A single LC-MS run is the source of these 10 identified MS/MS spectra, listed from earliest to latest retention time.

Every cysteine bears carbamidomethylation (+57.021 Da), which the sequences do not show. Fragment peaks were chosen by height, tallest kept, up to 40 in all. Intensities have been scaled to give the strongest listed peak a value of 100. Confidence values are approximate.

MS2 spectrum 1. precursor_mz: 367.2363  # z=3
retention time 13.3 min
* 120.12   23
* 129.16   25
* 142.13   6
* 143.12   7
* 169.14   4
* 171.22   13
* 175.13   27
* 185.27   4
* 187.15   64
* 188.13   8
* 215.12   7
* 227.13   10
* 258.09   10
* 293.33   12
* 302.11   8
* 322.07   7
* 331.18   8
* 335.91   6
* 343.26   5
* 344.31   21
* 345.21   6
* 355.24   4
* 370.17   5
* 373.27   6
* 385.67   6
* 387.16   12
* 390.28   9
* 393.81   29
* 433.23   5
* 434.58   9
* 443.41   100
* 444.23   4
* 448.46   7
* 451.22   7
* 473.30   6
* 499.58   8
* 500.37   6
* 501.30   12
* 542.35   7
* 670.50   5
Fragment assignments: 175.13: y(1); 331.18: y(2); 344.31: y(5)(2+); 393.81: y(6)(2+); 443.41: y(7)(2+); 215.12: b(2); 187.15: a(2)
Best match: TIVVKVERR 99%
Elemental formula: C48H90N16O13; Bonds covered: 5 of 8; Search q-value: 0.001; Neutral mass: 1098.687 Da

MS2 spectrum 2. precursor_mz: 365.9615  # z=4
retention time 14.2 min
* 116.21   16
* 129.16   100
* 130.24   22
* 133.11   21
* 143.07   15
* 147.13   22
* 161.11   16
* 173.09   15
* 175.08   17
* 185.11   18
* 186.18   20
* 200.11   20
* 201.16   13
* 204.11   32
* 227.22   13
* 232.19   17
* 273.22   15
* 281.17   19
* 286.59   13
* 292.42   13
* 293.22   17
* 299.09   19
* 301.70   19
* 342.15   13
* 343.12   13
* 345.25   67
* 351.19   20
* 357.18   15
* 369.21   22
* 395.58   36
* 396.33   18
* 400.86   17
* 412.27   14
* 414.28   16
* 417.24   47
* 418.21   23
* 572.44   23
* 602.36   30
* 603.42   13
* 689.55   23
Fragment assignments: 147.13: y(1); 204.11: y(2); 417.24: y(5); 273.22: y(6)(2+); 602.36: y(7); 301.70: y(7)(2+); 345.25: y(8)(2+); 395.58: y(9)(2+); 200.11: b(2); 412.27: b(4); 129.16: y(1)-18; 281.17: b(3)-18; 603.42: y(7) M+1
Best match: AKVLCVTSGKGGVGK 99%
Elemental formula: C62H113N19O19S; Bonds covered: 9 of 14; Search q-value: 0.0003; Neutral mass: 1459.817 Da

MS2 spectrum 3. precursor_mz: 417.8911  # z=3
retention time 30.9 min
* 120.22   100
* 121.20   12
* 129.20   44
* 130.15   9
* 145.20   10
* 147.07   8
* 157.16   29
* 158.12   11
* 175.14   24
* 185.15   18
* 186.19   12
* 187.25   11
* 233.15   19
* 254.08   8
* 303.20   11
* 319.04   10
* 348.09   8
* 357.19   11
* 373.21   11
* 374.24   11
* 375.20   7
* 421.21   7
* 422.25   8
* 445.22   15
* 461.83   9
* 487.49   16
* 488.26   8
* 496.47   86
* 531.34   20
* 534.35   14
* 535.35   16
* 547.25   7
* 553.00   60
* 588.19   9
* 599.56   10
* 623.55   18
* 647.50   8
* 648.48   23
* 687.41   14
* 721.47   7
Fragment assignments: 175.14: y(1); 303.20: y(2); 374.24: y(3); 445.22: y(4); 721.47: y(6); 496.47: y(8)(2+); 553.00: y(9)(2+); 531.34: b(4); 157.16: y(1)-18; 233.15: a(2); 357.19: b(3)-18 or y(3)-17; 120.22: imm F
Best match: FLNRFEAAQR 99%
Elemental formula: C56H86N18O15; Bonds covered: 7 of 9; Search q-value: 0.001; Neutral mass: 1250.651 Da

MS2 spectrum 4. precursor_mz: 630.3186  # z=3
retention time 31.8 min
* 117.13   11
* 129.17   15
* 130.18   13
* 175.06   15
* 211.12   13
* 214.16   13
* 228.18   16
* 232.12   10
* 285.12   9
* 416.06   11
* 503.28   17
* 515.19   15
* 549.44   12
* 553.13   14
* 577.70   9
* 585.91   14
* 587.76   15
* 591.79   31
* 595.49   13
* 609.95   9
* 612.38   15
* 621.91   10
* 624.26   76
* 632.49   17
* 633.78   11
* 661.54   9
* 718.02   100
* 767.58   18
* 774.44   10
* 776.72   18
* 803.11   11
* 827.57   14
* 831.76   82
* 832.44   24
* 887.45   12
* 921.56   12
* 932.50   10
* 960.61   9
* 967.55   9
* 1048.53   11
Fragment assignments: 175.06: y(1); 232.12: y(2); 1048.53: y(10); 718.02: y(14)(2+); 767.58: y(15)(2+); 803.11: y(16)(2+); 831.76: y(17)(2+); 228.18: b(2); 285.12: b(3); 214.16: y(2)-18; 887.45: y(8)-17; 211.12: b(2)-17; 967.55: b(11)-18; 624.26: parent-18(3+)
Best match: VQGAVGDLTGSKNDSVEGR 90%
Elemental formula: C76H129N25O31; Bonds covered: 7 of 18; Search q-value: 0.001; Neutral mass: 1887.934 Da

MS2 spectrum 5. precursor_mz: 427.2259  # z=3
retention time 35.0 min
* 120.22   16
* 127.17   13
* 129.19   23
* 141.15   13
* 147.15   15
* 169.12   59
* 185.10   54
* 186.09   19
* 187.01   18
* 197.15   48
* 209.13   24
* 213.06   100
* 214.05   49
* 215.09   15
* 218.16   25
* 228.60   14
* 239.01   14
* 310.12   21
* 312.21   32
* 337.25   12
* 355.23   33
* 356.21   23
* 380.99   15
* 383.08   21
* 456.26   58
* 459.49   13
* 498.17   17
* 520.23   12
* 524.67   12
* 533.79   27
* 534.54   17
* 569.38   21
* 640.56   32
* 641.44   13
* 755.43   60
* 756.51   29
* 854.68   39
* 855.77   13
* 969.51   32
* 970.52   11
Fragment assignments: 147.15: y(1); 218.16: y(2); 355.23: y(3); 456.26: y(4); 228.60: y(4)(2+); 569.38: y(5); 755.43: y(7); 854.68: y(8); 969.51: y(9); 533.79: y(10)(2+); 129.19: y(1)-18; 337.25: y(3)-18; 197.15: b(2)-17; 756.51: y(7) M+1; 855.77: y(8) M+1; 970.52: y(9) M+1
Best match: VNPDVDALTHAK 99%
Elemental formula: C55H90N16O19; Bonds covered: 9 of 11; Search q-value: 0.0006; Neutral mass: 1278.656 Da

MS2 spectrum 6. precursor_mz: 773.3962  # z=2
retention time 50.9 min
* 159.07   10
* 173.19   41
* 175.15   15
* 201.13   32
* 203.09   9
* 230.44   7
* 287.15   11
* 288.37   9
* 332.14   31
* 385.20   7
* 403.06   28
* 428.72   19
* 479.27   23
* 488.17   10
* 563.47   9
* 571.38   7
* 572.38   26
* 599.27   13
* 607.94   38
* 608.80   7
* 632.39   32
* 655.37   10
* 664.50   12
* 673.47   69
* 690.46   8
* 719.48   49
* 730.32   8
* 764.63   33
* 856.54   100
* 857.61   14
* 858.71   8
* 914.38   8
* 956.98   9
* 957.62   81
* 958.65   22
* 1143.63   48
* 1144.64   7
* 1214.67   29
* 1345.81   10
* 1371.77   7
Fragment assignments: 175.15: y(1); 488.17: y(4); 632.39: y(6); 719.48: y(7); 856.54: y(8); 428.72: y(8)(2+); 957.62: y(9); 479.27: y(9)(2+); 1143.63: y(10); 572.38: y(10)(2+); 1214.67: y(11); 607.94: y(11)(2+); 1345.81: y(12); 673.47: y(12)(2+); 730.32: y(13)(2+); 201.13: b(2); 332.14: b(3); 403.06: b(4); 690.46: b(6); 914.38: b(8); 1371.77: b(13); 563.47: y(10)-18(2+); 664.50: y(12)-18(2+); 385.20: b(4)-18; 571.38: b(5)-18; 173.19: a(2); 764.63: parent-18(2+); 159.07: imm W; 857.61: y(8) M+1; 958.65: y(9) M+1; 1144.64: y(10) M+1
Best match: SIMAWTHSGSTVLR 99%
Elemental formula: C67H108N20O20S; Bonds covered: 10 of 13; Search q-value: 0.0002; Neutral mass: 1544.778 Da

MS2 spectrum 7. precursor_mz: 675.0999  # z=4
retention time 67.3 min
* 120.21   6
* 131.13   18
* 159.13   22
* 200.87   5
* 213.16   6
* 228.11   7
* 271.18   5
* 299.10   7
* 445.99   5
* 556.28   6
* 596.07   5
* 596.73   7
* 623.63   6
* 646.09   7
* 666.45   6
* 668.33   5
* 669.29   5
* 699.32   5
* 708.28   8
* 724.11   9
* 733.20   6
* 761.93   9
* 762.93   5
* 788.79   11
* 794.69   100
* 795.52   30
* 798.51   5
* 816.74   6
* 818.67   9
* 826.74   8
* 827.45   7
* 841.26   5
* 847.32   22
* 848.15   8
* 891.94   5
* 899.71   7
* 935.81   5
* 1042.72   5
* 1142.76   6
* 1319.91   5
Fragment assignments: 816.74: y(16)(2+); 623.63: y(18)(3+); 1042.72: y(20)(2+); 733.20: y(21)(3+); 1142.76: y(22)(2+); 794.69: y(23)(3+); 847.32: y(25)(3+); 818.67: b(18)(2+); 708.28: y(6)-17; 228.11: b(3)-18; 299.10: b(4)-18; 131.13: a(2); 788.79: y(23)-18(3+) or y(23)-17(3+)
Best match: SASAPSLTDHVADIAAGAHVTAAHWLK 90%
Elemental formula: C119H185N35O37; Bonds covered: 8 of 26; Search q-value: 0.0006; Neutral mass: 2696.370 Da

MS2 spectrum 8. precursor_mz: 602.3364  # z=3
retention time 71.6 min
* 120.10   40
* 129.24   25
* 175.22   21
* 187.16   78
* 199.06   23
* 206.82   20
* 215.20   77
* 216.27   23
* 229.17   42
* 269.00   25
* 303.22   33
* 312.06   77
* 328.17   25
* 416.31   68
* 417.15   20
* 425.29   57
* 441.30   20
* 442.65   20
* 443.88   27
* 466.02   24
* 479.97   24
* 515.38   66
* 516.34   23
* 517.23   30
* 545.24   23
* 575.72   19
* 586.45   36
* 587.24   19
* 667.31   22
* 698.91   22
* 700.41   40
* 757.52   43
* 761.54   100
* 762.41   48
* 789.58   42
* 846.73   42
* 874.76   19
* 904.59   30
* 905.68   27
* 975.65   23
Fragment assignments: 175.22: y(1); 303.22: y(2); 416.31: y(3); 515.38: y(4); 586.45: y(5); 700.41: y(6); 904.59: y(8); 575.72: y(11)(2+); 215.20: b(2); 328.17: b(3); 441.30: b(4); 187.16: a(2); 757.52: y(7) or b(8); 120.10: imm F; 417.15: y(3) M+1; 516.34: y(4) M+1
Best match: TLLITGGTGSFGNAVIQR 99%
Elemental formula: C79H133N23O25; Bonds covered: 11 of 17; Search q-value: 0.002; Neutral mass: 1803.987 Da

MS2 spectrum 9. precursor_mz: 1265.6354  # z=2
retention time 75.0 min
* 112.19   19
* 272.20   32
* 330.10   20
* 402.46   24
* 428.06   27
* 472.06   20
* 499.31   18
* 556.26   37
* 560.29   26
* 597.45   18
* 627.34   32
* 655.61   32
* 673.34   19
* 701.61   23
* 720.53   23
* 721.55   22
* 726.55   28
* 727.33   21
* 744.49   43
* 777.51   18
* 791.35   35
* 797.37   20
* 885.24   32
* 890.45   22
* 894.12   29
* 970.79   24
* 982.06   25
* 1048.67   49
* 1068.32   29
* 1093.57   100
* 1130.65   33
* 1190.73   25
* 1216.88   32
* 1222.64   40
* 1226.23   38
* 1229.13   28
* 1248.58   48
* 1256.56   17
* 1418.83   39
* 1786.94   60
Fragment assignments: 402.46: y(4); 560.29: y(6); 720.53: y(7); 791.35: y(8); 890.45: y(9); 1048.67: y(11); 1190.73: y(13); 1418.83: y(15); 1786.94: y(19); 894.12: y(19)(2+); 272.20: b(3); 472.06: b(5); 673.34: b(8); 744.49: b(9); 885.24: y(19)-18(2+); 655.61: b(8)-18; 726.55: b(9)-18; 1256.56: parent-18(2+)
Best match: AVTAEGSGAPGTLLDAAGTVACGTGAVR 90%
Elemental formula: C104H176N32O39S; Bonds covered: 12 of 27; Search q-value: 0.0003; Neutral mass: 2529.256 Da

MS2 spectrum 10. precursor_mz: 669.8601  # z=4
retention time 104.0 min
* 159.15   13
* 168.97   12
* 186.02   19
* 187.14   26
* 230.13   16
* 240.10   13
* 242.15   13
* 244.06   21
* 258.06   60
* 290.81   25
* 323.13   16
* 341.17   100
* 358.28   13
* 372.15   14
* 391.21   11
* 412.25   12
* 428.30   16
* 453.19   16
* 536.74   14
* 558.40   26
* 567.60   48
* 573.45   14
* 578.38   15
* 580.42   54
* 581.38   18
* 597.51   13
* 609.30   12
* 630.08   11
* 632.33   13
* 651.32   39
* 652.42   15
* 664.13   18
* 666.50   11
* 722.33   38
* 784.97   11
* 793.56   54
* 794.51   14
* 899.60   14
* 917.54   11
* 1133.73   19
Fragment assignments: 244.06: y(2); 341.17: y(3); 412.25: y(4); 242.15: y(5)(2+); 580.42: y(6); 290.81: y(6)(2+); 651.32: y(7); 722.33: y(8); 793.56: y(9); 567.60: y(13)(2+); 258.06: b(2); 186.02: b(3)(2+); 917.54: b(9); 573.45: b(11)(2+); 323.13: y(3)-18; 240.10: b(2)-18; 230.13: a(2); 159.15: imm W; 581.38: y(6) M+1; 652.42: y(7) M+1; 794.51: y(9) M+1
Best match: AWLTGFLAGLDAAAGQPATAAAAPAAPPK 90%
Elemental formula: C123H190N32O35; Bonds covered: 13 of 28; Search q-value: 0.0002; Neutral mass: 2675.411 Da

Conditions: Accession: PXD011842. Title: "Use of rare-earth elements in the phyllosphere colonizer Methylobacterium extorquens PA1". Sample: Methylorubrum extorquens PA1. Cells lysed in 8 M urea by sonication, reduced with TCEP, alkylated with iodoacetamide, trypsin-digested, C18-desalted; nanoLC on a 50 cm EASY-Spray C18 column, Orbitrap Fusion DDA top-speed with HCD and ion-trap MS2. Conditions of this sample: strain: PA1; material: bacterial cells. Digestion enzyme: trypsin. Instrument used: Orbitrap Fusion. Fragmentation used: HCD. The fragment scans are low resolution (about ±0.5 m/z).